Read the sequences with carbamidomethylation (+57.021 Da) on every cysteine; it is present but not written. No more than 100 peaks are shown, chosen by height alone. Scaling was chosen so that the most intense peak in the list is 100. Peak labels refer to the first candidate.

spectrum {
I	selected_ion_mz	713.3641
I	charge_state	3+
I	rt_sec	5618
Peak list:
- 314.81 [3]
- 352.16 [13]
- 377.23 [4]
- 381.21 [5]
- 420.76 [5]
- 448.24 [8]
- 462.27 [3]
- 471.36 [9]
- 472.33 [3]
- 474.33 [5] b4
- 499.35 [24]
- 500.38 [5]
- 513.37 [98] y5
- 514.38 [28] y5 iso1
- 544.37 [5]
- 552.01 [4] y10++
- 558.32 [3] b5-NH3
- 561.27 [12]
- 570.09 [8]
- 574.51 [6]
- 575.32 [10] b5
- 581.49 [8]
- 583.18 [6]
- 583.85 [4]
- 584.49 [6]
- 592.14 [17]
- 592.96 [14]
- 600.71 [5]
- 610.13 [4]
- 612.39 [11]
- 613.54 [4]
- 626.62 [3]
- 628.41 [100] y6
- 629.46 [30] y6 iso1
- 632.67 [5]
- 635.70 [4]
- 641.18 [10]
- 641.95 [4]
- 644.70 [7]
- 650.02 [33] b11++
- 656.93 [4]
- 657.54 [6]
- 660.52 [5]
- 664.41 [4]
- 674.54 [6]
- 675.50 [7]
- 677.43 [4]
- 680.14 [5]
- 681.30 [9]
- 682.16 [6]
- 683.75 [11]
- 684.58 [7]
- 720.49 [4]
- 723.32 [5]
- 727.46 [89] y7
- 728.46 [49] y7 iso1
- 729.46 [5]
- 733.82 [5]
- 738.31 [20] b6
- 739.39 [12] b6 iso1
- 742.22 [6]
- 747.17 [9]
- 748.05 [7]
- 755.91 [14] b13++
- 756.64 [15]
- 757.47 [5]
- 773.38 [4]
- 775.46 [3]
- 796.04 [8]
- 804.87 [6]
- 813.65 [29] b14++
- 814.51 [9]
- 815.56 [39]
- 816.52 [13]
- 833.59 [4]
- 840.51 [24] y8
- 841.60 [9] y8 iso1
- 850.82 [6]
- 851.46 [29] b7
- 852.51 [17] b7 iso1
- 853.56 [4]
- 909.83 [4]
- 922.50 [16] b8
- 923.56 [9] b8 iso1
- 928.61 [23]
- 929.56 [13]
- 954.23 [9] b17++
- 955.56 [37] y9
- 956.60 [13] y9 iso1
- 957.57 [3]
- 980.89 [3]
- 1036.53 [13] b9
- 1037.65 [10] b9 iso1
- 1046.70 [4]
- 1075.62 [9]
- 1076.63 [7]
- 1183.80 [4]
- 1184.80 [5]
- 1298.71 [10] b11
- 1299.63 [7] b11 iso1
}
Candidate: KDETTYIANFDIVDPLAGR [99%]
Intensity explained: 58%
Cleavages seen: 12 of 18
Protein match: DUF1410 domain-containing protein (mhp446, Q600K9)
Residues: 1652-1670
Species: Mesomycoplasma hyopneumoniae
Order not shown by the fragments: K1-T4, P15-A17, G18-R19

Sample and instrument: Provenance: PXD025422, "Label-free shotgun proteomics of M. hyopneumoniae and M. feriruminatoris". Organisms in this study: Mesomycoplasma hyopneumoniae 232 and Mycoplasma feriruminatoris. Conditions of this sample: strain: 232; material: cells; medium: Hayflick medium without glucose with 0.5% sodium pyruvate; time: 48 h growth. Digestion enzyme: trypsin. Instrument used: LTQ Orbitrap Velos. Fragmentation used: CID. The fragment scans are low resolution (about ±0.5 m/z).